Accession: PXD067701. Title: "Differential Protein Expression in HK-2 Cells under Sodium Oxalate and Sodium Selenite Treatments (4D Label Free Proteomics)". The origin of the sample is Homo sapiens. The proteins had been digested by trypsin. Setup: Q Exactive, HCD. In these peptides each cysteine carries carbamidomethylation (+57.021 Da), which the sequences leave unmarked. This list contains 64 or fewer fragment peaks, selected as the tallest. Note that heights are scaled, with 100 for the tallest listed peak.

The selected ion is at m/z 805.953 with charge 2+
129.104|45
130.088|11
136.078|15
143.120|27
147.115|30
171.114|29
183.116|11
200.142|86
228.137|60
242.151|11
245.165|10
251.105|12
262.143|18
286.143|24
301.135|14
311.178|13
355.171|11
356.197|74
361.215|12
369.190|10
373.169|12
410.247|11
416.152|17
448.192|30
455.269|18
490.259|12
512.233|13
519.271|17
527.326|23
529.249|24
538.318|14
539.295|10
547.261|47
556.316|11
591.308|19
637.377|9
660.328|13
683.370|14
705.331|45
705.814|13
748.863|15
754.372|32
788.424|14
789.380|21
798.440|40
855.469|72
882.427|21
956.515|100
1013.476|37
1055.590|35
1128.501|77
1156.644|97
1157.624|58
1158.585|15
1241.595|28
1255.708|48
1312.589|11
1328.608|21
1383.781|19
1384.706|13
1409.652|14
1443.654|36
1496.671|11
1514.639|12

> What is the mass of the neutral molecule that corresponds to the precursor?
1609.891 Da [(m/z − 1.00728) × 2].

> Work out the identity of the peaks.
147.115 [y1 +K] | 527.326 [y5] | 798.440 [y8 +PSS] | 855.469 [y9 +G] | 956.515 [y10 +T] | 1055.590 [y11 +V] | 1156.644 [y12 +T] | 1255.708 [y13 +V] | 228.137 [b2 +NI] | 356.197 [b3 +Q] | 455.269 [b4 +V] | 556.316 [b5 +T] | 129.104 [y1-H2O] | 130.088 [y1-NH3] | 637.377 [b6-H2O] | 200.142 [a2]

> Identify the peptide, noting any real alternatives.
NIQVTVTGPSSPSPVK [almost certain]

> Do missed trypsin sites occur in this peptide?
Zero.

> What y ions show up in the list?
y1, y5, y8, y9, y10, y11, y12 and y13.

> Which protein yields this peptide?
CD109 antigen (CD109, Q6YHK3), residues 1204 to 1219.